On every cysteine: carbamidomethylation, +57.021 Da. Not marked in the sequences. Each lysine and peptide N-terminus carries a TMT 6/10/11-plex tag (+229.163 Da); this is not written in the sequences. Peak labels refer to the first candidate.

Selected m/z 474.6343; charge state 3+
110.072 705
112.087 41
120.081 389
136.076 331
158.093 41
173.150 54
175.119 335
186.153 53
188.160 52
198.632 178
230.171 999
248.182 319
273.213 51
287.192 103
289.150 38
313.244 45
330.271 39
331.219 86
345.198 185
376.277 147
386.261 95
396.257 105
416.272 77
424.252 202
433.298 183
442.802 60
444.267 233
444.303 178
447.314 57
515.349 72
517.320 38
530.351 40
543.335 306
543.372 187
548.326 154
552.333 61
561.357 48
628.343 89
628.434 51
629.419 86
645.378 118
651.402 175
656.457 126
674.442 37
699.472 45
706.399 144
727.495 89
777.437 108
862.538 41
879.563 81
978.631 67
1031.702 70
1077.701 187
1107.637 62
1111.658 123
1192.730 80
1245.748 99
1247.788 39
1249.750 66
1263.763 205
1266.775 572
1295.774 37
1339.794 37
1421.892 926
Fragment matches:
mz,ion
175.119,y1 +R
879.563,y5
978.631,y6 +V
1077.701,y7 +V
345.198,b1 +D
444.267,b2 +V
543.335,b3 +V
706.399,b4 +Y
777.437,b5 +A
1247.788,b7 +LK
158.093,y1-NH3
628.434,y3-NH3
699.472,y4-NH3
862.538,y5-NH3
416.272,a2
1421.892,precursor
112.087,immonium R-NH3
136.076,immonium Y
230.171,cleaved tag
Candidate: DVVYALKR (near certain, 99%)
Mods: only the fixed ones; Chemical formula: C60[13C]8H114N14[15N]2O16; Cleavages seen: 6 of 7; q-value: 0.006; From protein: Histone H4 (H4C1, P62805); Residues: 86-93; Taxon: Homo sapiens; Termini: one end was not made by the enzyme; Order taken from the database: L6-K7

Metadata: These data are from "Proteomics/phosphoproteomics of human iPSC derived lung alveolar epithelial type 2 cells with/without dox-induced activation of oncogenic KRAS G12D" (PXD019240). The sample originates from Homo sapiens. Sample conditions: strain: iPSC line with NKX2-1 GFP and SFTPC tdTomato reporters; material: iPSC-derived alveolar epithelial type 2 cells; genotype: doxycycline-inducible KRAS G12D in AAVS1; extract: whole proteome; tmt mix: doxycycline vs vehicle. Digestion of the proteins employed trypsin. Recorded on Q Exactive HF-X. These are deconvoluted peaks, so an ion of higher charge, the precursor included, can appear at its 1+ m/z.